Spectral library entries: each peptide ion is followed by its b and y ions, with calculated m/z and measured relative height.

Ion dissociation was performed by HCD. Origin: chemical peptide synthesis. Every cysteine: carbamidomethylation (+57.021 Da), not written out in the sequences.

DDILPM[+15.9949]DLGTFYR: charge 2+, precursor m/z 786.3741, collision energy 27
(558.263 100) y9(2+)
(1115.519 87) y9
(344.145 63) b3
(614.805 18) y10(2+)
(643.320 9) y5
(231.061 7) b2
(871.431 7) y7
(457.229 7) b4
(1228.603 7) y10
(756.404 6) y6
(1018.466 4) y8
(586.298 2) y4
(485.251 2) y3
(338.182 1) y2
(175.119 1) y1
(509.737 1) y8(2+)
(929.428 1) b8
(554.282 1) b5
(701.317 1) b6
(671.347 1) y11(2+)
(816.344 1) b7

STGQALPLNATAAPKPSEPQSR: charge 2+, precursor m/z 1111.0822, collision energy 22
(832.442 100) y16(2+)
(1663.876 88) y16
(1025.537 68) y9
(800.390 65) y7
(487.262 62) y4
(558.288 39) b6
(1196.627 30) b13
(1096.575 29) y10
(1125.590 22) b12
(1421.775 18) b15
(1734.902 17) b18
(1268.659 15) y12
(888.984 15) y17(2+)
(1017.042 15) y20(2+)
(1167.612 14) y11
(924.502 13) y18(2+)
(953.505 13) b10

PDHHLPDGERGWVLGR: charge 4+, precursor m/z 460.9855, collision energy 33
(621.323 100) y11(2+)
(515.283 62) y9(2+)
(572.797 33) y10(2+)
(487.205 28) b4
(414.551 24) y11(3+)
(350.146 16) b3
(677.865 13) y12(2+)
(244.106 11) b4(2+)
(746.394 8) y13(2+)
(345.224 7) y3
(175.119 6) y1
(300.648 6) b5(2+)
(422.251 5) y7(2+)
(600.289 5) b5
(213.087 5) b2
(581.961 4) y15(3+)
(687.394 4) y6
(543.618 3) y14(3+)
(444.293 3) y4
(232.140 3) y2
(497.932 2) y13(3+)
(556.274 1) b15(3+)
(452.246 1) y12(3+)
(486.772 1) y8(2+)
(630.372 1) y5
(699.321 1) b12(2+)
(406.688 1) b7(2+)
(173.116 1) y3(2+)

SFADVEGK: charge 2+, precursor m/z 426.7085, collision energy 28
(618.309 100) y6
(235.108 24) b2
(547.272 21) y5
(204.134 20) y2
(432.245 15) y4
(333.177 10) y3
(765.378 4) y7
(383.193 4) y7(2+)
(147.113 2) y1
(306.145 1) b3
(421.172 1) b4

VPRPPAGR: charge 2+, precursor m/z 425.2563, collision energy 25
(497.283 100) y5
(175.119 39) y1
(327.196 35) y6(2+)
(353.230 34) b3
(675.394 17) b7
(375.722 15) y7(2+)

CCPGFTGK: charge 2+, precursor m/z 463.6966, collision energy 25
(606.325 100) y6
(321.069 37) b2
(147.113 6) y1
(305.182 5) y3
(509.272 4) y5
(303.666 4) y6(2+)
(204.134 4) y2
(383.681 3) y7(2+)
(766.355 3) y7
(452.250 1) y4

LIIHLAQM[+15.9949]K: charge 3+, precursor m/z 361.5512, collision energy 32
(372.197 100) y6(2+)
(493.244 44) y4
(606.328 43) y5
(294.148 29) y2
(743.387 18) y6
(147.113 17) y1
(428.739 13) y7(2+)
(227.175 11) b2
(477.318 8) b4
(422.207 6) y3
(485.281 3) y8(2+)
(856.471 1) y7
(239.163 1) b4(2+)
(590.402 1) b5

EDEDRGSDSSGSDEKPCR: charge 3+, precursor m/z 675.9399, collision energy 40
(432.202 100) y3
(560.297 27) y4
(904.328 25) b8
(689.340 20) y5
(948.420 15) y8
(804.367 15) y6
(891.371 12) y16(2+)
(891.399 12) y7
(175.119 12) y1
(1337.472 9) b13
(335.150 9) y2
(245.077 8) b2

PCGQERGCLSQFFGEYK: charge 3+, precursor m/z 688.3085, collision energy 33
(983.433 100) y16(2+)
(903.417 81) y15(2+)
(310.176 73) y2
(147.113 46) y1
(258.091 35) b2
(496.240 35) y4
(643.309 30) y5
(637.274 29) b11(2+)
(790.377 23) y6
(710.808 20) b12(2+)
(1005.468 18) y8
(573.245 13) b10(2+)
(473.187 13) b8(2+)
(918.436 10) y7
(529.729 10) b9(2+)
(877.375 8) b15(2+)
(746.356 8) y12(2+)
(439.219 7) y3
(810.877 7) y13(2+)
(1273.541 7) b11
(784.343 6) b13(2+)
(874.907 5) y14(2+)
(1058.451 5) b9
(812.853 4) b14(2+)
(1420.610 4) b12
(443.171 4) b4
(364.661 3) b6(2+)
(315.112 3) b3

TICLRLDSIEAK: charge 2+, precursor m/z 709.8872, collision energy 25
(1201.625 100) b10
(218.150 77) y2
(547.309 40) y5
(147.113 39) y1
(1272.662 39) b11
(872.466 34) b7
(1072.582 28) b9
(215.139 19) b2
(602.821 12) y10(2+)
(347.193 11) y3
(601.316 6) b10(2+)

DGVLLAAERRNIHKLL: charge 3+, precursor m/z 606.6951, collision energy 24
(773.981 100) y13(2+)
(787.450 74) b14(2+)
(717.439 62) y12(2+)
(660.897 44) y11(2+)
(272.124 37) b3
(132.102 30) y1
(245.186 29) y2
(723.402 26) b13(2+)
(569.329 20) b6
(541.309 17) b10(2+)
(385.208 12) b4
(843.992 11) b15(2+)
(373.281 9) y3
(173.056 8) b2
(625.378 6) y10(2+)